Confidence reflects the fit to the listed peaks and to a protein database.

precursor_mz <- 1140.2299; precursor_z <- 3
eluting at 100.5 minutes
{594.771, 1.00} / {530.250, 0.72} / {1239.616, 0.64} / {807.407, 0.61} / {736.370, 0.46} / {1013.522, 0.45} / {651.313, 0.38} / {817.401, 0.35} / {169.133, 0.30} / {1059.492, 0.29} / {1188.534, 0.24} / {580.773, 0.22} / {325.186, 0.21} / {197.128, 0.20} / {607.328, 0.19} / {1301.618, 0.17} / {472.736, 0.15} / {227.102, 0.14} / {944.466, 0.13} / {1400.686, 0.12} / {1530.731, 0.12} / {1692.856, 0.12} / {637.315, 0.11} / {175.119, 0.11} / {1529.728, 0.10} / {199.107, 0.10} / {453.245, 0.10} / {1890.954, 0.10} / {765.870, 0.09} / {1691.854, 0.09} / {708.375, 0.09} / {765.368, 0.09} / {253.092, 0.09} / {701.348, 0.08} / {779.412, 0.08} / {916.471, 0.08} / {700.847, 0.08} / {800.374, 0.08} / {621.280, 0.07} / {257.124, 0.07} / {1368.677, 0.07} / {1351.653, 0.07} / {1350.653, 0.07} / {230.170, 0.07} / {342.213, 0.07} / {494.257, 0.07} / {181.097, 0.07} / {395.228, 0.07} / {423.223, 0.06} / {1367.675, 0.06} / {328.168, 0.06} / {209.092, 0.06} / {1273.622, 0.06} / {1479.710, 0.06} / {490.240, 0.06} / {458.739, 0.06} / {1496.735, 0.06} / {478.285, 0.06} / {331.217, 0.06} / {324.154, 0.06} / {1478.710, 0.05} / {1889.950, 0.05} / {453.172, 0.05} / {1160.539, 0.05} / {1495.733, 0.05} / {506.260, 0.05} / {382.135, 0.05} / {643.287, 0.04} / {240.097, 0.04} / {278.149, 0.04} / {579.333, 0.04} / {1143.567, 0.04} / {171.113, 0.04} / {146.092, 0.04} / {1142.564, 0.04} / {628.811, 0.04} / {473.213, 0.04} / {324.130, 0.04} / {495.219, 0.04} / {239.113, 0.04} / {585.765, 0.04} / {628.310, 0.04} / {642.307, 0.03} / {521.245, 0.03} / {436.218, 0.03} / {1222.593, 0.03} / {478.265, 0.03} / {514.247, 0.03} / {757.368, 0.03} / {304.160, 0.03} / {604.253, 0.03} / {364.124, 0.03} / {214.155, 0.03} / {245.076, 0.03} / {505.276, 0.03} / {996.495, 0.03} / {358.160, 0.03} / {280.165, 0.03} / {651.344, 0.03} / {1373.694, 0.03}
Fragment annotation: 175.119 y1 +R, 304.160 y2 +E, 490.240 y3 +W, 621.280 y4 +M, 817.401 y6 +PV, 916.471 y7 +V, 458.739 y7^2+, 1013.522 y8 +P, 1142.564 y9 +E, 1239.616 y10 +P, 1367.675 y11 +Q, 1495.733 y12 +Q, 1691.854 y14 +PV, 1889.950 y16 +PT, 331.217 b1 +(tmt)-T, 478.285 b2 +F, 607.328 b3 +E, 736.370 b4 +E, 807.407 b5 +A, 944.466 b6 +H, 472.736 b6^2+, 1059.492 b7 +D, 530.250 b7^2+, 1188.534 b8 +E, 594.771 b8^2+, 1301.618 b9 +L, 651.313 b9^2+, 1400.686 b10 +V, 700.847 b10^2+, 1529.728 b11 +E, 765.368 b11^2+, 473.213 y3-NH3, 604.253 y4-NH3, 800.374 y6-NH3, 996.495 y8-NH3, 1222.593 y10-NH3, 1350.653 y11-NH3, 1478.710 y12-NH3, 521.245 b7-H2O^2+, 585.765 b8-H2O^2+, 642.307 b9-H2O^2+, 579.333 a3, 708.375 a4, 779.412 a5, 1160.539 a8, 1273.622 a9, 169.133 int(PV-CO), 171.113 int(PT-CO), 181.097 int(PT-H2O), 197.128 int(PV), 199.107 int(PT), 209.092 int(EP-H2O), 227.102 int(EP), 245.076 int(DE), 253.092 int(HD), 257.124 int(QQ), 324.130 int(AHD), 324.154 int(PEP), 325.186 int(PVQ), 328.168 int(PVM), 358.160 int(DEL), 364.124 int(HDE-H2O), 382.135 int(HDE), 395.228 int(PTPV), 423.223 int(PEPV), 453.172 int(EAHD), 453.245 int(PVQQ), 495.219 int(HDEL), 514.247 int(PVMW), 643.287 int(PVMWE), 651.344 int(PTPVQQ), 230.170 whole tag, 701.348 b10^2+ 13C, 765.870 b11^2+ 13C, 1143.567 y9 13C, 1351.653 y11-NH3 13C, 1368.677 y11 13C, 1479.710 y12-NH3 13C, 1496.735 y12 13C, 1530.731 b11 13C, 1692.856 y14 13C, 1890.954 y16 13C
Rank 1: (tmt)-TFEEAHDELVEPTPVQQPEPVPVMWER
Match probability: 99%
Formula: C151[13C]4H233N36[15N]O48S
Precursor error: -2.2 ppm
Intensity explained: 92%
Bond coverage: 23 of 26
Neutral mass: 3417.668 Da

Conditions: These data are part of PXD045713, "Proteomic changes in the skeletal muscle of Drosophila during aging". The biological source of the sample is Drosophila melanogaster. Recorded for this sample: run type: fraction series; strain: w1118; material: thorax (skeletal muscle), male; mixed conditions: age 1 week and 8 weeks; fraction: 1. Protease for the digest: trypsin. Recorded with HCD fragmentation (instrument: Orbitrap Fusion).